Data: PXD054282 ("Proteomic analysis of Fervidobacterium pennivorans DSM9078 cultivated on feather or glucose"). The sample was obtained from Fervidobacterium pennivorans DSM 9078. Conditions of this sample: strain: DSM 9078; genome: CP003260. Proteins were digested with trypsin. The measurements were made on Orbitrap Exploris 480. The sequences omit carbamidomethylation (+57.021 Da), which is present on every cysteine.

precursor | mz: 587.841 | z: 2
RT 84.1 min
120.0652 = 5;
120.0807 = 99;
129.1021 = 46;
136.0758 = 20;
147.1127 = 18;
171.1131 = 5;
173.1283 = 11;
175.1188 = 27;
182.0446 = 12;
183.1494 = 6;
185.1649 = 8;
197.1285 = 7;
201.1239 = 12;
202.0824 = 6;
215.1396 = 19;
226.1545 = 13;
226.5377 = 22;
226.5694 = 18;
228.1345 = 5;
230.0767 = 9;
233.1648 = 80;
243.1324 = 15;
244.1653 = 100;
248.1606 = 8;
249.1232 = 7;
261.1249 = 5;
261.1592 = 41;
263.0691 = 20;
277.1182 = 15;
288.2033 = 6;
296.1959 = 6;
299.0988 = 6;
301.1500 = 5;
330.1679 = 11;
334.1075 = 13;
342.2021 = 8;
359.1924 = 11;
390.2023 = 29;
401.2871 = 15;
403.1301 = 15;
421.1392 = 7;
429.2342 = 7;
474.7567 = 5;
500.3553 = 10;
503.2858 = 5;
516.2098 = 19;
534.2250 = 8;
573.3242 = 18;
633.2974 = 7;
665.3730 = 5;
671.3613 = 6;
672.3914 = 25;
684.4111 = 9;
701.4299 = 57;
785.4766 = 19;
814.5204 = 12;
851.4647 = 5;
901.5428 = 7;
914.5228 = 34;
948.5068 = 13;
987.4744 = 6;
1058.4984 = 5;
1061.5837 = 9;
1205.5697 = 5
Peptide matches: {"LFELVTLDPK": "very strong"}
Mods: none
Chemical formula: C56H91N11O16
Calculated mass: 1173.6645 Da
Matched intensity: 61%
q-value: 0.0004
Source protein: Oligopeptide/dipeptide ABC transporter, ATP-binding protein (Ferpe_1459, H9UDD5)
Position in protein: 139-148
Organism: Fervidobacterium pennivorans
Stretches of unproven order: T6-L7
Fragment matches: 120.0807 is immonium F, 129.1021 is y1-H2O, 147.1127 is y1, 173.1283 is VT-CO internal, 197.1285 is TL-H2O internal, 201.1239 is VT internal, 215.1396 is TL internal, 226.1545 is y2-H2O, 233.1648 is a2, 243.1324 is EL internal, 244.1653 is y2, 249.1232 is FE-CO internal, 261.1592 is b2, 277.1182 is FE internal, 330.1679 is TLD internal, 342.2021 is ELV internal, 359.1924 is y3, 390.2023 is b3, 429.2342 is VTLD internal, 503.2858 is b4, 573.3242 is y5, 672.3914 is y6, 785.4766 is y7, 914.5228 is y8, 1061.5837 is y9